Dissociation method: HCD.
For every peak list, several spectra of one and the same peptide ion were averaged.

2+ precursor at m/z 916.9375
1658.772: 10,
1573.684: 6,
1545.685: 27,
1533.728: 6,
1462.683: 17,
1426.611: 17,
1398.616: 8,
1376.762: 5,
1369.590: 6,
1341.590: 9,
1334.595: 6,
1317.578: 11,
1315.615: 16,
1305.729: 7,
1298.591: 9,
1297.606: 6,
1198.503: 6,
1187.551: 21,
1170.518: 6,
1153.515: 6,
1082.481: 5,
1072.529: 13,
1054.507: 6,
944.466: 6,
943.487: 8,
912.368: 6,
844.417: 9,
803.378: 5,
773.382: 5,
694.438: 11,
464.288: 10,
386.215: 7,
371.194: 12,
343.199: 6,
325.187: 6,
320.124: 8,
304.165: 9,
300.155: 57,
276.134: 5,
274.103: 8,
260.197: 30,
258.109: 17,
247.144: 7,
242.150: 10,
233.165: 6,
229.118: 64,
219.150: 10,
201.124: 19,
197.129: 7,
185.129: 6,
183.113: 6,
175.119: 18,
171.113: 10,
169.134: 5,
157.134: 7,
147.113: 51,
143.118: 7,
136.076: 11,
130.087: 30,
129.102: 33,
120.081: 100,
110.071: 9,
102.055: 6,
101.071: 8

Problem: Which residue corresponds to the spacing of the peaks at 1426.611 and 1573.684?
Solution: The gap amounts to 147.073; the matching residue is phenylalanine (F) at residue mass 147.068.

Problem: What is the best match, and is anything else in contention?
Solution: {"IDAAFQDEVAASEGFLK with a sodium ion in place of a proton (+21.982 Da) (unlocalised)": 0.99}

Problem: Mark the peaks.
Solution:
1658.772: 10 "unassigned",
1573.684: 6 "b15",
1545.685: 27 "a15",
1533.728: 6 "y14",
1462.683: 17 "y13",
1426.611: 17 "b14",
1398.616: 8 "a14",
1376.762: 5 "unassigned",
1369.590: 6 "b13",
1341.590: 9 "a13",
1334.595: 6 "unassigned",
1317.578: 11 "unassigned",
1315.615: 16 "y12",
1305.729: 7 "unassigned",
1298.591: 9 "y12-NH3",
1297.606: 6 "y12-H2O",
1198.503: 6 "unassigned",
1187.551: 21 "y11",
1170.518: 6 "unassigned",
1153.515: 6 "b11",
1082.481: 5 "b10",
1072.529: 13 "y10",
1054.507: 6 "unassigned",
944.466: 6 "unassigned",
943.487: 8 "unassigned",
912.368: 6 "b8",
844.417: 9 "unassigned",
803.378: 5 "unassigned",
773.382: 5 "unassigned",
694.438: 11 "unassigned",
464.288: 10 "y4",
386.215: 7 "unassigned",
371.194: 12 "b4",
343.199: 6 "a4",
325.187: 6 "unassigned",
320.124: 8 "unassigned",
304.165: 9 "unassigned",
300.155: 57 "b3",
276.134: 5 "internal FQ",
274.103: 8 "internal SEG",
260.197: 30 "y2",
258.109: 17 "internal DAA",
247.144: 7 "unassigned",
242.150: 10 "internal VAA",
233.165: 6 "unassigned",
229.118: 64 "b2",
219.150: 10 "unassigned",
201.124: 19 "a2",
197.129: 7 "unassigned",
185.129: 6 "unassigned",
183.113: 6 "unassigned",
175.119: 18 "unassigned",
171.113: 10 "internal VA",
169.134: 5 "unassigned",
157.134: 7 "unassigned",
147.113: 51 "y1",
143.118: 7 "internal VA-CO",
136.076: 11 "unassigned",
130.087: 30 "y1-NH3",
129.102: 33 "y1-H2O",
120.081: 100 "imm(F)",
110.071: 9 "unassigned",
102.055: 6 "imm(E)",
101.071: 8 "imm(Q)"